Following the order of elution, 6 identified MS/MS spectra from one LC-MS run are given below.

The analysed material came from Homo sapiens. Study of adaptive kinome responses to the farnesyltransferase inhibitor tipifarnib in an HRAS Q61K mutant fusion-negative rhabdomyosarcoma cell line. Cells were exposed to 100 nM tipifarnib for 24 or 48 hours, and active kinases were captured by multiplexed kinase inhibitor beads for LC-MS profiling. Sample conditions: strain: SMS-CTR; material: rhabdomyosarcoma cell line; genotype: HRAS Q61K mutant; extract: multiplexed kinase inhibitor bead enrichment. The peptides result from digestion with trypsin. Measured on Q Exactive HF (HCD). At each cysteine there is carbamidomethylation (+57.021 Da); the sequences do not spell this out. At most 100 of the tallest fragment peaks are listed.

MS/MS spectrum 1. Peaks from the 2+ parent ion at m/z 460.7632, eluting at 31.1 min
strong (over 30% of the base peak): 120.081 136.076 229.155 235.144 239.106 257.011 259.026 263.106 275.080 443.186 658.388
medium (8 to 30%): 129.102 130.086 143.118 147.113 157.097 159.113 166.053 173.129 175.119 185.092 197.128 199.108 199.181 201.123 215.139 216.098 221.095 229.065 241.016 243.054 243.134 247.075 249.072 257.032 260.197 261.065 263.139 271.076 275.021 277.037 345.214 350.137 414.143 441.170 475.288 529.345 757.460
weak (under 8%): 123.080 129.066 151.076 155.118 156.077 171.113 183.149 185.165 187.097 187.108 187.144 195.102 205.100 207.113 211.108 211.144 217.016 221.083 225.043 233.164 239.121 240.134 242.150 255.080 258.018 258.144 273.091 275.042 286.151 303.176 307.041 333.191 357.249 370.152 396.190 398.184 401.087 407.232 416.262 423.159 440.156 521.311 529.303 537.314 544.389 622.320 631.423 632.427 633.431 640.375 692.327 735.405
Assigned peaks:
175.119 y1 +R
303.176 y2 +Q
416.262 y3 +I
529.345 y4 +L
658.388 y5 +E
757.460 y6 +V
263.139 b2 +YV
286.151 y2-17
640.375 y5-18
235.144 a2
136.076 Imm-Y
Possible sequences:
  YVELIQR (fairly confident, 95%)
Elemental formula: C42H69N11O12; Matched intensity: 22%; Bond coverage: 6 of 6; Measured neutral mass: 919.512 Da

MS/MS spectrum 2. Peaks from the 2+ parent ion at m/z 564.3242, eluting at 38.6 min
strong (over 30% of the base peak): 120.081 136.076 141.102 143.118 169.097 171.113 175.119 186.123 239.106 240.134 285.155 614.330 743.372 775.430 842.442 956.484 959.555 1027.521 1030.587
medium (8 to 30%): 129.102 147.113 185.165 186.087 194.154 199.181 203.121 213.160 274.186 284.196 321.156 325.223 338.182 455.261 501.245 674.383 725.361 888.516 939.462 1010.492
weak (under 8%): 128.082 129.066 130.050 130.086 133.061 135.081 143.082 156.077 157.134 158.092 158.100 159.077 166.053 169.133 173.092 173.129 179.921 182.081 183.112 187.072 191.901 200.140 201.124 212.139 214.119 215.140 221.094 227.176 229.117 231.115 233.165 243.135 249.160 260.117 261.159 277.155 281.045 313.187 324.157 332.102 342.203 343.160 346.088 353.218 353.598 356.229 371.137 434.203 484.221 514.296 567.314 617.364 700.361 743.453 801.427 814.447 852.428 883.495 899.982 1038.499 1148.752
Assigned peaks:
175.119 y1 +R
274.186 y2 +V
617.364 y5 +TLE
674.383 y6 +G
775.430 y7 +T
888.516 y8 +L
959.555 y9 +A
1030.587 y10 +A
169.097 b2 +PA
240.134 b3 +A
353.218 b4 +L
158.092 y1-17
141.102 a2
212.139 a3
325.223 a4
342.203 internal LEV
Possible sequences:
  PAALTGTLEVR (confident, 99%)
Elemental formula: C49H86N14O16; Matched intensity: 30%; Bond coverage: 8 of 10; Measured neutral mass: 1126.634 Da

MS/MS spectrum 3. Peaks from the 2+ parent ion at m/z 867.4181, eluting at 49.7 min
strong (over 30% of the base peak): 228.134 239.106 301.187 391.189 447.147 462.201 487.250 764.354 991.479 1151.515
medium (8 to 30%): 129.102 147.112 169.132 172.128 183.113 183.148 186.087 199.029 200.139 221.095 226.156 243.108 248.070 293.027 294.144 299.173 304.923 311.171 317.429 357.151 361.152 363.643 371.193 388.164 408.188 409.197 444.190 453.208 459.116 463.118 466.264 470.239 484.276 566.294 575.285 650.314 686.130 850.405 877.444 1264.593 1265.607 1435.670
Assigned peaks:
147.112 y1 +K
301.187 y3 +GP
487.250 y5 +GE
650.314 y6 +Y
764.354 y7 +N
877.444 y8 +L
991.479 y9 +N
1151.515 y10 +C
1264.593 y11 +L
1435.670 y13 +GN
228.134 b2 +LN
299.173 b3 +A
470.239 b5 +GN
129.102 y1-18
226.156 y2-18
453.208 b5-17
566.294 b6-17
200.139 a2
243.108 internal NAG
357.151 internal NAGN
388.164 internal NLC
1265.607 y11 13C
Possible sequences:
  LNAGNLCNLNYGEGPK (confident, 99%)
Elemental formula: C73H116N22O25S; Matched intensity: 47%; Bond coverage: 11 of 15; Measured neutral mass: 1732.822 Da

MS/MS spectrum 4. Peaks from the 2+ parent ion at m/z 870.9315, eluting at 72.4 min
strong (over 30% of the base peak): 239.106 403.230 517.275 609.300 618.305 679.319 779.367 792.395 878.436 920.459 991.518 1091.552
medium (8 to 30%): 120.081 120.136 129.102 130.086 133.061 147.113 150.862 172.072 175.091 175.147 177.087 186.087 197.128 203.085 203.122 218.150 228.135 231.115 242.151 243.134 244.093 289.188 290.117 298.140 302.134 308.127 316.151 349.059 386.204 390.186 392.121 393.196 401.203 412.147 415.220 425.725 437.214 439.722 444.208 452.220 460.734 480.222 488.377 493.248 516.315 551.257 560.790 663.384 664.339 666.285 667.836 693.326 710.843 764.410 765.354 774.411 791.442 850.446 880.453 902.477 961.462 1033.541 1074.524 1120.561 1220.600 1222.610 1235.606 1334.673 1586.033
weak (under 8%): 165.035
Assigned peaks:
177.087 y2 +AS
308.127 y3 +M
228.135 b2 +VQ
493.248 b4 +HQ
679.319 b6 +DA
792.395 b7 +L
920.459 b8 +Q
460.734 b8^2
1033.541 b9 +I
517.275 b9^2
1120.561 b10 +S
560.790 b10^2
1235.606 b11 +D
618.305 b11^2
1334.673 b12 +V
667.836 b12^2
290.117 y3-18
452.220 b8-17^2
609.300 b11-18^2
764.410 a7
298.140 internal ISD-18
302.134 internal SDV
316.151 internal ISD
401.203 internal SDVV
415.220 internal ISDV
444.208 internal QISD
Possible sequences:
  VQHQDALQISDVVMAS (confident, 99%)
Elemental formula: C73H121N21O26S; Matched intensity: 35%; Bond coverage: 11 of 15; Measured neutral mass: 1739.848 Da

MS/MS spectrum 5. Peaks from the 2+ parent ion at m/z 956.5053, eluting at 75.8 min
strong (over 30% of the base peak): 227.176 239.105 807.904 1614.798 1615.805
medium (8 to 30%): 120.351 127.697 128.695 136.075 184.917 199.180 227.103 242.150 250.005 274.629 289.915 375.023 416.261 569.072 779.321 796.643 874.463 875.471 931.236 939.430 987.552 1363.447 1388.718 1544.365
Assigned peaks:
416.261 y4
874.463 y8
987.552 y9 +L
1388.718 y13
1614.798 y15 +PE
807.904 y15^2
227.176 b2 +LI
199.180 a2
242.150 internal GIA
875.471 y8 13C
1615.805 y15 13C
Possible sequences:
  LIAPETGENLSLEEGIAR (fairly confident, 90%)
Elemental formula: C82H138N22O30; Matched intensity: 44%; Bond coverage: 6 of 17; Measured neutral mass: 1910.996 Da

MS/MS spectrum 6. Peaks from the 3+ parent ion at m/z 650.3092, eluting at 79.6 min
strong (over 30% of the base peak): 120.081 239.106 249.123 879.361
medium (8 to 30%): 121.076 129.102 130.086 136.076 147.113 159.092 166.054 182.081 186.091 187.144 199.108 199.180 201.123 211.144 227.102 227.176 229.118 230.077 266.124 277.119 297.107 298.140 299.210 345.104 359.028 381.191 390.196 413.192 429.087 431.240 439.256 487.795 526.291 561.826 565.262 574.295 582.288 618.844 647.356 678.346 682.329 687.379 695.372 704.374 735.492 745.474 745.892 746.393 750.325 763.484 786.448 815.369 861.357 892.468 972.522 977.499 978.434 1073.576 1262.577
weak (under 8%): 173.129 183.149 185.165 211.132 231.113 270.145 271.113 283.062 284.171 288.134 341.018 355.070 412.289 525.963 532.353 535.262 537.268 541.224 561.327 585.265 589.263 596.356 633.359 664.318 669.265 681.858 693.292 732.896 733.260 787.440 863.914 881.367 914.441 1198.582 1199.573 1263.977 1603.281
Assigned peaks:
147.113 y1 +K
284.171 y2 +H
431.240 y3 +F
693.292 y5 +M[Oxidation]D
750.325 y6 +G
879.361 y7 +E
978.434 y8 +V
1262.577 y11 +GNL
277.119 b2 +FE
1199.573 b11
129.102 y1-18
130.086 y1-17
815.369 y7-64
861.357 y7-18
914.441 y8-64
1198.582 y11-64
249.123 a2
298.140 internal PEA
582.288 internal PEALGN
120.081 Imm-F
Possible sequences:
  FEPEALGNLVEGM[Oxidation]DFHK (confident, 99%)
Elemental formula: C87H129N21O28S; Matched intensity: 32%; Bond coverage: 9 of 16; Measured neutral mass: 1947.906 Da